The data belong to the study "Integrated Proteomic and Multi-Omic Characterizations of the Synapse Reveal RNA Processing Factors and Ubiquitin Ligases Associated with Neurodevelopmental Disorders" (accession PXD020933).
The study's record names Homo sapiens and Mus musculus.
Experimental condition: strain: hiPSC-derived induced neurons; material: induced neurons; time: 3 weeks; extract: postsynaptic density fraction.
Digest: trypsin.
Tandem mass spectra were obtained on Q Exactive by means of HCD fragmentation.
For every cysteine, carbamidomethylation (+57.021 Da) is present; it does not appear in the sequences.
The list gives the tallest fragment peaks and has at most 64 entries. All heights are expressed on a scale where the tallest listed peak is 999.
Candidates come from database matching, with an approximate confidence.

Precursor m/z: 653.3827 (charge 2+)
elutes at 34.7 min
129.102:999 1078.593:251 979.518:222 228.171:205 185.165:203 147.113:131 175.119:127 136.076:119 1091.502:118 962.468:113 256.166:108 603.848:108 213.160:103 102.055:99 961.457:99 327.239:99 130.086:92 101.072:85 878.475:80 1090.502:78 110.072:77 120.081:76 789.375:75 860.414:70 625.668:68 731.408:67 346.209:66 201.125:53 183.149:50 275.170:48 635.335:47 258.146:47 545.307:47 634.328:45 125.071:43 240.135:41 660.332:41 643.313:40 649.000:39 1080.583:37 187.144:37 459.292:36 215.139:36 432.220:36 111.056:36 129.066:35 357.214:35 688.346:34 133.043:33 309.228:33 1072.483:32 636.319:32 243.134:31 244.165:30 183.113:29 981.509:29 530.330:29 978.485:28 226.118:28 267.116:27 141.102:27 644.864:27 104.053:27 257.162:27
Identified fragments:
m/z 147.113: y1 +K
m/z 275.170: y2 +Q
m/z 346.209: y3 +A
m/z 459.292: y4 +L
m/z 530.330: y5 +A
m/z 731.408: y7 +NS
m/z 878.475: y8 +F
m/z 979.518: y9 +T
m/z 1078.593: y10 +V
m/z 603.848: y11 2+ +K
m/z 228.171: b2 +VK
m/z 327.239: b3 +V
m/z 129.102: y1-H2O
m/z 130.086: y1-NH3
m/z 257.162: y2-H2O
m/z 258.146: y2-NH3
m/z 309.228: b3-H2O
m/z 644.864: prec-NH3 2+
m/z 256.166: int(ALA)
m/z 101.072: immonium Q
m/z 120.081: immonium F
Sequence: VKVTFNSALAQK
Confidence: 99%
Other candidates: n/a
Elemental formula: C59H100N16O17
Theoretical neutral mass: 1304.7452 Da
Precursor error: +4.3 ppm
Stretches of unproven order: N6-S7